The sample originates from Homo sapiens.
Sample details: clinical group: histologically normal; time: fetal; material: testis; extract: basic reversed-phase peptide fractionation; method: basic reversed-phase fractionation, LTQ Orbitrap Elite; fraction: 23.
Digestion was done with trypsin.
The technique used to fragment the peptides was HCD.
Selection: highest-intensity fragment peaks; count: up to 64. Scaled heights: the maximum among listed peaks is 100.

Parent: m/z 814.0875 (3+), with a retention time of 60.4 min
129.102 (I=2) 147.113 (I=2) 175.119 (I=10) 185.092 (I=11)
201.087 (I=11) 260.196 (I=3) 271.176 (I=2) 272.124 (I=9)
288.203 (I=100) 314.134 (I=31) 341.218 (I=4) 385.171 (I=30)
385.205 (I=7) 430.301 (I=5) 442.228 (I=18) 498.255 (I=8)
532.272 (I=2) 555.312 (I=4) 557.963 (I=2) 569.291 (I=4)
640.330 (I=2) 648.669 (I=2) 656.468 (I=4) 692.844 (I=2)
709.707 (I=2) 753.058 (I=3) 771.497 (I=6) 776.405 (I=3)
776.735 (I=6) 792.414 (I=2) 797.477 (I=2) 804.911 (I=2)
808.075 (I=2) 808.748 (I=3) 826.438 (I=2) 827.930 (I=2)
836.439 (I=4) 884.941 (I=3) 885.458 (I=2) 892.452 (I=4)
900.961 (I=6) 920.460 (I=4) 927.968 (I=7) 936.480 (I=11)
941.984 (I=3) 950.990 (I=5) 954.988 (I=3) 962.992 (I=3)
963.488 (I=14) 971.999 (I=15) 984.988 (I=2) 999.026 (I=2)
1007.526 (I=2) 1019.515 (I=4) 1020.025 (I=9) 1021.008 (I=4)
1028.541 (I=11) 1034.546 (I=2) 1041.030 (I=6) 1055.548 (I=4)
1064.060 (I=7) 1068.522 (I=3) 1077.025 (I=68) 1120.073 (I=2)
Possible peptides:
1. (ac)-AAEALAAEAVASRLERQEEDIR, 0.99
Chemical formula: C101H170N32O38; Calculated mass: 2439.2354 Da; Error: +2.2 ppm; Intensity explained: 80%; From protein: Threonine--tRNA ligase 2, cytoplasmic (TARS3, A2RTX5); Neutral mass: 2439.241 Da
Assigned peaks:
129.102 (I=2) [?] 147.113 (I=2) [?] 175.119 (I=10) [y1] 185.092 (I=11) [b2]
201.087 (I=11) [int(AE)] 260.196 (I=3) [?] 271.176 (I=2) [y2-NH3] 272.124 (I=9) [int(AEA)]
288.203 (I=100) [y2] 314.134 (I=31) [b3] 341.218 (I=4) [?] 385.171 (I=30) [b4]
385.205 (I=7) [int(AEAL)] 430.301 (I=5) [?] 442.228 (I=18) [?] 498.255 (I=8) [b5]
532.272 (I=2) [y4] 555.312 (I=4) [?] 557.963 (I=2) [?] 569.291 (I=4) [b6]
640.330 (I=2) [b7] 648.669 (I=2) [?] 656.468 (I=4) [?] 692.844 (I=2) [?]
709.707 (I=2) [y19^3+] 753.058 (I=3) [?] 771.497 (I=6) [?] 776.405 (I=3) [y21^3+]
776.735 (I=6) [y21^3+ isotope] 792.414 (I=2) [y13-NH3^2+] 797.477 (I=2) [?] 804.911 (I=2) [?]
808.075 (I=2) [p-H2O^3+] 808.748 (I=3) [?] 826.438 (I=2) [b16^2+] 827.930 (I=2) [y14-NH3^2+]
836.439 (I=4) [y14^2+] 884.941 (I=3) [?] 885.458 (I=2) [?] 892.452 (I=4) [y15-NH3^2+]
900.961 (I=6) [y15^2+] 920.460 (I=4) [?] 927.968 (I=7) [y16-NH3^2+] 936.480 (I=11) [y16^2+]
941.984 (I=3) [?] 950.990 (I=5) [?] 954.988 (I=3) [b18^2+] 962.992 (I=3) [y17-H2O^2+]
963.488 (I=14) [y17-NH3^2+] 971.999 (I=15) [y17^2+] 984.988 (I=2) [?] 999.026 (I=2) [?]
1007.526 (I=2) [?] 1019.515 (I=4) [b19^2+] 1020.025 (I=9) [y18-NH3^2+] 1021.008 (I=4) [?]
1028.541 (I=11) [y18^2+] 1034.546 (I=2) [?] 1041.030 (I=6) [?] 1055.548 (I=4) [y19-NH3^2+]
1064.060 (I=7) [y19^2+] 1068.522 (I=3) [?] 1077.025 (I=68) [b20^2+] 1120.073 (I=2) [y20-NH3^2+]